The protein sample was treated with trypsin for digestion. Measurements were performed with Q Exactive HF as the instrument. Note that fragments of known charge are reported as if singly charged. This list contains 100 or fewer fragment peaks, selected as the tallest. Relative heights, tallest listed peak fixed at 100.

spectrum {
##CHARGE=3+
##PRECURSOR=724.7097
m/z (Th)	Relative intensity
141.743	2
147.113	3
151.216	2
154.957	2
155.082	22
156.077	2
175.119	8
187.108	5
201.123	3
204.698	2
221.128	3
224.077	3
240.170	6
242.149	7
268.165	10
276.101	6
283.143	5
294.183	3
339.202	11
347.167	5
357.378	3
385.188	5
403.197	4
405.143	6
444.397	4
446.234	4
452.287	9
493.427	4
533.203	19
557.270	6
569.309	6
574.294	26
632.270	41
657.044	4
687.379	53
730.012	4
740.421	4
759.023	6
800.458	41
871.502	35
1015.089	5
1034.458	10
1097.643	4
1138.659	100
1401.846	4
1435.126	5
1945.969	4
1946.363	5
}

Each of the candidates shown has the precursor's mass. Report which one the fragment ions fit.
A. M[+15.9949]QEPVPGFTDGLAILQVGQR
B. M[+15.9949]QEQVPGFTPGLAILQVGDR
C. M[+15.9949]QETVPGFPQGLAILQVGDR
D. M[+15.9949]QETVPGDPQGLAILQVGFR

Option B, M[+15.9949]QEQVPGFTPGLAILQVGDR.

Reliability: secure
Peak annotations: y11 = 1138.659; y6 = 687.379; y7 = 800.458; b5 = 632.270; y8 = 871.502; y5 = 574.294; PG internal = 155.082; b4 = 533.203; PGLA internal = 339.202; b9 = 1034.458; PGL internal = 268.165; PGLAI internal = 452.287; y1 = 175.119; LQ internal = 242.149; b2 = 276.101; y5-NH3 = 557.270; b3 = 405.143; y3 = 347.167; y4 = 446.234; PGFT internal = 403.197